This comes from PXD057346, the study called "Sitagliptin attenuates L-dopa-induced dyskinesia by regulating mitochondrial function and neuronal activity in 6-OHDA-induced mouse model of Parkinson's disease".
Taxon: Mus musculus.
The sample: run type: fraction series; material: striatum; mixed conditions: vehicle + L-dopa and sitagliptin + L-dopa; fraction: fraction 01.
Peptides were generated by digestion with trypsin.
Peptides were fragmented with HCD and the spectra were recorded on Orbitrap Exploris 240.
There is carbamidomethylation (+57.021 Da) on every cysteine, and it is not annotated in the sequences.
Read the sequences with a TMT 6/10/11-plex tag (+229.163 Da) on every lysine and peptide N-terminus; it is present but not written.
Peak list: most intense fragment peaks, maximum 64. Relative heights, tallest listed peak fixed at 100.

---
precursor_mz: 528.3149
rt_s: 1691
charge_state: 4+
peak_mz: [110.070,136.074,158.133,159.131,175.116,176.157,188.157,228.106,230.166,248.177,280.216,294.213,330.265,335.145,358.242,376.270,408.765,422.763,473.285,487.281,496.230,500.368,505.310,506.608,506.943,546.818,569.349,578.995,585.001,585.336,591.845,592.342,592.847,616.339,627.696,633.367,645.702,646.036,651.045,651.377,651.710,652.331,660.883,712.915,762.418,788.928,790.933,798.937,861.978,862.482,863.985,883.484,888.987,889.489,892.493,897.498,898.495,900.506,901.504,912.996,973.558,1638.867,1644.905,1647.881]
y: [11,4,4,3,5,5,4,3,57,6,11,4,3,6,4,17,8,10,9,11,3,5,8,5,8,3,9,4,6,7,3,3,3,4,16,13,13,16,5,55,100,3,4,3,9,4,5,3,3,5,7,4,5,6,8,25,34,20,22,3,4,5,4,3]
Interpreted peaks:
230.166	cleaved tag
294.213	b1^2
358.242	b2^2
376.270	y1
422.763	b3^2
487.281	b4^2
505.310	y2
569.349	y5^2
578.995	b8^3
616.339	y3-17
633.367	y3
762.418	y8^2
973.558	b4
Putative IDs:
1. KQEEFKQEK (highly likely, 90%)
Mods: only the fixed ones
Chemical formula: C84[13C]16H164N18[15N]4O26
Calculated mass: 2109.2605 Da
Matched intensity: 23%
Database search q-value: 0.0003
From protein: Coiled-coil domain-containing protein 174 (Ccdc174, Q3U155)
Neutral mass: 2109.230 Da
Order taken from the database: F5-K6